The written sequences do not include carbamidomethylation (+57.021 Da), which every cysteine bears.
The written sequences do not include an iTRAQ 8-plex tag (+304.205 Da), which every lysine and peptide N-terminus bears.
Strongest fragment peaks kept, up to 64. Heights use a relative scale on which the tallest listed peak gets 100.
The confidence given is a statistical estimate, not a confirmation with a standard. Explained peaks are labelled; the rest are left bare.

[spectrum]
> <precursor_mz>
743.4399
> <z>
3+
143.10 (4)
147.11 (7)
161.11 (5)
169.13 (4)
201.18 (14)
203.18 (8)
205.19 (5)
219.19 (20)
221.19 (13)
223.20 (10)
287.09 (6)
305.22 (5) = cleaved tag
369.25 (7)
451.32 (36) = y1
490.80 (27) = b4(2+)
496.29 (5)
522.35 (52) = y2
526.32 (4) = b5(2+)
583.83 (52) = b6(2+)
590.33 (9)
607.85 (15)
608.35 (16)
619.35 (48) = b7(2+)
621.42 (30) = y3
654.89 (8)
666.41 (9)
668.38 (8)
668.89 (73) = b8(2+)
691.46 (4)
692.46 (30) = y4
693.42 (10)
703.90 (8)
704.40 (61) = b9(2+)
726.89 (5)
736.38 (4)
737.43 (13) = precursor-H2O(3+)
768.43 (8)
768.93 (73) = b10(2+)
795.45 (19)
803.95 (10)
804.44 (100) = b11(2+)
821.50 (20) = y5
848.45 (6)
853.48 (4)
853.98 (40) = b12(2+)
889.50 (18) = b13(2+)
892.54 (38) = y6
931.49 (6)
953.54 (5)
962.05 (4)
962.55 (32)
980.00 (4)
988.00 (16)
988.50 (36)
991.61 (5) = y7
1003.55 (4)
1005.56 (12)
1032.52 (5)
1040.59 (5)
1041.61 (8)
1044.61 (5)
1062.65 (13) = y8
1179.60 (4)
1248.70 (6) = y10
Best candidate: KAGDADAVAEAVAK
Conf.: 99%
Modified residues: only the fixed ones
Explained intensity: 65%
Residues whose order the peaks leave open: K1-D4

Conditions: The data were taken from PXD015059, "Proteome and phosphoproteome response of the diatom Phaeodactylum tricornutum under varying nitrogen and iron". The sample was prepared from Phaeodactylum tricornutum. The sample: material: cells; fraction: fraction 1. What were the spectra measured on? LTQ Orbitrap Velos.